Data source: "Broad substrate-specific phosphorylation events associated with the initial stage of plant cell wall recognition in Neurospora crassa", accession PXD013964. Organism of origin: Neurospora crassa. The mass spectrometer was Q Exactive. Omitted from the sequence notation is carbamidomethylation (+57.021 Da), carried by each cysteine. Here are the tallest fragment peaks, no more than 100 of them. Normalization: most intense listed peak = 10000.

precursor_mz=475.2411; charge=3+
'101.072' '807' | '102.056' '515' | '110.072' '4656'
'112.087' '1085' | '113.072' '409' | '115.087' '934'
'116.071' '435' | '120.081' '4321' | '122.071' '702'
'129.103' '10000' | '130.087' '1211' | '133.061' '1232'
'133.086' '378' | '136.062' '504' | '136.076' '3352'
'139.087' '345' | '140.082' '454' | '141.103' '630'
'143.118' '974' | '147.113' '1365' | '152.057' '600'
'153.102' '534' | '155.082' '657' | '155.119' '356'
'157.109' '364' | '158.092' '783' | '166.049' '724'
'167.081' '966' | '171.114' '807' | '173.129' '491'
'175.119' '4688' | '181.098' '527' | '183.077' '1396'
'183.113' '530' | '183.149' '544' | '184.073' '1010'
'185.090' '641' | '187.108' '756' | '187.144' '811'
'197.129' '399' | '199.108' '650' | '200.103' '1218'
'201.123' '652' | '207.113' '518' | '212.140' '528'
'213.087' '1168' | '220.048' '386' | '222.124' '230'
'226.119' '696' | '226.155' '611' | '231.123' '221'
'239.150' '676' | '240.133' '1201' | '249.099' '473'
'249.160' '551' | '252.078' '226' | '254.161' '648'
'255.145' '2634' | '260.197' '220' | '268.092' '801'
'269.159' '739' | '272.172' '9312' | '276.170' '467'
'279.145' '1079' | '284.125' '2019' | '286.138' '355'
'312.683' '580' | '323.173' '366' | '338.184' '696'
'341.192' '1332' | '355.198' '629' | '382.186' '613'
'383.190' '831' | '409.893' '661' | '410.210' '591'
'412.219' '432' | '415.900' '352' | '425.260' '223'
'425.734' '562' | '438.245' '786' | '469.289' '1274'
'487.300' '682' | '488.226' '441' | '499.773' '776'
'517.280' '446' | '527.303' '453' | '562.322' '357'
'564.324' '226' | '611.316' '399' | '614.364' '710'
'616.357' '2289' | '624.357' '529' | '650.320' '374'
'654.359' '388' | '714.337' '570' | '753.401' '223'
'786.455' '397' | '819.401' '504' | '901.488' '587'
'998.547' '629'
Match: AQKPDAVFKS(ph)PR
Conf.: 99%
Mods: phosphorylation on S10; Error: -0.4 ppm; Explained intensity: 39%; Cleavages seen: 5 of 11; Neutral mass: 1422.701 Da; Residues whose order the peaks leave open: A1-Q2, K3-A6, F8-S10
Peaks accounted for:
101.07,Q immonium
112.09,R-NH3 immonium
120.08,F immonium
157.11,y1-H2O
158.09,y1-NH3
175.12,y1
183.08,b2-NH3
200.10,b2
254.16,y2-H2O
255.15,y2-NH3
272.17,y2
284.13,PDA internal
286.14,DAV internal
341.19,y3-H3PO4
383.19,PDAV internal
412.22,KPDA internal
469.29,y4-H3PO4
499.77,y9-H3PO4 2+
611.32,b6
616.36,y5-H3PO4
714.34,y5
786.46,y7-H3PO4
901.49,y8-H3PO4
998.55,y9-H3PO4